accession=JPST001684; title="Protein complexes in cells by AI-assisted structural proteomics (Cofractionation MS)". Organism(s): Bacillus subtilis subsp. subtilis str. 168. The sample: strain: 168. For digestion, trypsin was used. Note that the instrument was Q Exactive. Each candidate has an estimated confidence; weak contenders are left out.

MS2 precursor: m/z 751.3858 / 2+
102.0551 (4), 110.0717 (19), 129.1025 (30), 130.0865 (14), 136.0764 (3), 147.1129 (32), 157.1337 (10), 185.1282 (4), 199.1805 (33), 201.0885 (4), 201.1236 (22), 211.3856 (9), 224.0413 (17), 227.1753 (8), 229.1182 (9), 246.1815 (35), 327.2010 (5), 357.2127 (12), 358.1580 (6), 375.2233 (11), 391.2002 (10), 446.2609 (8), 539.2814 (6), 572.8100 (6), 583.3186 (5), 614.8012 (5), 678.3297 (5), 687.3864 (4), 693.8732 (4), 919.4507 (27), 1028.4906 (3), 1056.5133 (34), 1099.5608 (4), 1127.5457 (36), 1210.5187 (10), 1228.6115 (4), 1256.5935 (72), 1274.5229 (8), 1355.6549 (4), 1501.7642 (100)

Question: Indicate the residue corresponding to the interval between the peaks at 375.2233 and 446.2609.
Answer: Measured gap 71.0376 versus residue mass 71.0371: a match to alanine (A).

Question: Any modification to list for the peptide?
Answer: No modifications to list.

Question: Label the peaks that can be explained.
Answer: 147.1129 y(1) | 246.1815 y(2) | 375.2233 y(3) | 446.2609 y(4) | 583.3186 y(5) | 572.8100 y(9)++ | 693.8732 y(11)++ | 229.1182 b(2) | 358.1580 b(3) | 919.4507 b(7) | 1056.5133 b(8) | 1127.5457 b(9) | 1256.5935 b(10) | 1355.6549 b(11) | 678.3297 b(11)++ | 129.1025 y(1)-H2O | 130.0865 y(1)-NH3 | 357.2127 y(3)-H2O | 201.1236 a(2) | 1501.7642 p | 201.0885 internal AE | 102.0551 immonium E | 110.0717 immonium H | 136.0764 immonium Y

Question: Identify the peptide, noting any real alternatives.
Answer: DLEYRIEHAEVK
Match confidence: 99%

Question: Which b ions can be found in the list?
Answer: b2, b3, b7, b8, b9, b10 and b11.

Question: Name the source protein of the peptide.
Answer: Uncharacterized acyl--CoA ligase YtcI (ytcI, C0SPB0), residues 105 to 116.